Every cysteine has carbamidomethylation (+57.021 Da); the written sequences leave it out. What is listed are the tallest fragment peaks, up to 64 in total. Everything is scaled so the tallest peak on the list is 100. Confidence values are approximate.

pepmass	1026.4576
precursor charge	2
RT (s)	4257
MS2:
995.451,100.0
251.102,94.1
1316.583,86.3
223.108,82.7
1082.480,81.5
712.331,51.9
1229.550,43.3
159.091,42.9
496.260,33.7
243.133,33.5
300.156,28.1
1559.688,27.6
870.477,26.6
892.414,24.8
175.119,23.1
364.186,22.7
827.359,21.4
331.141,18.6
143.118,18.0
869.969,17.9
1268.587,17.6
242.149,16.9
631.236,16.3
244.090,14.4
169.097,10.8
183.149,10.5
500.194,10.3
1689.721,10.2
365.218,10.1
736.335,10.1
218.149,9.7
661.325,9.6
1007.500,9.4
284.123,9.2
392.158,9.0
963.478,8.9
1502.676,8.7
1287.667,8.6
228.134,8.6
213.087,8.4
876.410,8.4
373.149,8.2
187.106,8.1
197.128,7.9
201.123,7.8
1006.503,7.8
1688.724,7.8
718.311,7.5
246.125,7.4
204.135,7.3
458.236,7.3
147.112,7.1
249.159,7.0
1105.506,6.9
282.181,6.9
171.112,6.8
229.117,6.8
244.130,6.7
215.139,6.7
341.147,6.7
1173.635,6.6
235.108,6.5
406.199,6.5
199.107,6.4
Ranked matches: {"SYIEGWSFSPADSEMFAK": 0.99}
PTMs: none
Elemental formula: C94H130N20O30S
Precursor error: +1.2 ppm
Share of listed intensity explained: 74%
Backbone bonds with an ion: 14 of 17
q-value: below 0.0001
From protein: Translation elongation factor EF1B beta/delta subunit guanine nucleotide exchange domain-containing protein (PTTT1_LOCUS23195, A0A8J9X2J4)
Position in protein: 59-76
Observed mass: 2050.901 Da
Peak labels:
147.112	y1
159.091	imm W
169.097	internal PA
201.123	y2-NH3
215.139	internal IE-CO
218.149	y2
223.108	a2
235.108	internal SF
243.133	internal IE
251.102	b2
284.123	internal PAD
300.156	internal IEG
331.141	internal GWS
364.186	b3
365.218	y3
373.149	internal EGW
406.199	internal YIE
496.260	y4
631.236	internal PADSEM
712.331	y6
718.311	b6-H2O
736.335	b6
827.359	y7
892.414	y16-H2O++
995.451	y9
1082.480	y10
1229.550	y11
1316.583	y12
1502.676	y13
1559.688	y14
1688.724	y15
1689.721	y15 M+1

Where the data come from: Derived from Phaeodactylum tricornutum. Conditions of this sample: material: cells. Enzymatic digestion was performed using trypsin. Run on Q Exactive Plus.